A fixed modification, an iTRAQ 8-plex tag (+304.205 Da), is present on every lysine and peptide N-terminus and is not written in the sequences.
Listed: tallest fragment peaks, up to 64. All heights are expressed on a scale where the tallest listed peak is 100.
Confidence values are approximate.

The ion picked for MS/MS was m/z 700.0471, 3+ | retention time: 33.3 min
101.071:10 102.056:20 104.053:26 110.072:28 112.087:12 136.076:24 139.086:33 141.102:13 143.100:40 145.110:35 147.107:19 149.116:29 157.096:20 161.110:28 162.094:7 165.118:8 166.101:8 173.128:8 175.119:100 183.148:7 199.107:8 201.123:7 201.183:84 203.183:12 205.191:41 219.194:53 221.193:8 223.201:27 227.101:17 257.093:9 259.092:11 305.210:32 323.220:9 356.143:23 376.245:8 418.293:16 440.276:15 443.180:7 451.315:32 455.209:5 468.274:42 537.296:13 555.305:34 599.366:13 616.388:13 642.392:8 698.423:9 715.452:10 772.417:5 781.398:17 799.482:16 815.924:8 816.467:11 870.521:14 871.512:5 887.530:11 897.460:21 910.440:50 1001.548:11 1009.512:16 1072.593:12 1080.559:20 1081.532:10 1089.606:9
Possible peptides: {"YSPEEVAMATVTALRR": "firm"}
Modifications: only the fixed ones
Error: -0.0 ppm
Share of listed intensity explained: 45%
Backbone bonds with an ion: 10 of 15
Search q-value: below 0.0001
From protein: Fructose-bisphosphate aldolase (A0A3Q1EBL1)
Residues: 244-259
Protein's organism: Acanthochromis polyacanthus
Measured neutral mass: 2097.119 Da
Residues whose order the peaks leave open: P3-E4, A9-T10, T12-R15
Explained peaks:
mz,ion
102.056,imm(E)
104.053,imm(M)
112.087,imm(R-NH3)
136.076,imm(Y)
175.119,y1
305.210,tag ion
356.143,internal-PEE
440.276,a1
455.209,internal-PEEV
468.274,b1
537.296,b2-H2O
555.305,b2
599.366,y5-NH3
616.388,y5
698.423,y6-NH3
715.452,y6
772.417,y14 2+
781.398,b4
799.482,y7-NH3
815.924,y15 2+
870.521,y8-NH3
887.530,y8
910.440,b5
1001.548,y9-NH3
1009.512,b6
1072.593,y10-NH3
1080.559,b7
1089.606,y10

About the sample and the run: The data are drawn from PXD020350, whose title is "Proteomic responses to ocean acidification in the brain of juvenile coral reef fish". Species sampled: Acanthochromis polyacanthus. Experimental condition: material: whole brain; time: juvenile, 5 weeks old; extract: protein, tryptic peptides, SCX fractionated; mixed channels: control and elevated CO2 (short-term, long-term, inter-generational) for sensitive and tolerant parental phenotypes. Cleaved with trypsin. Spectra were acquired on Q Exactive HF.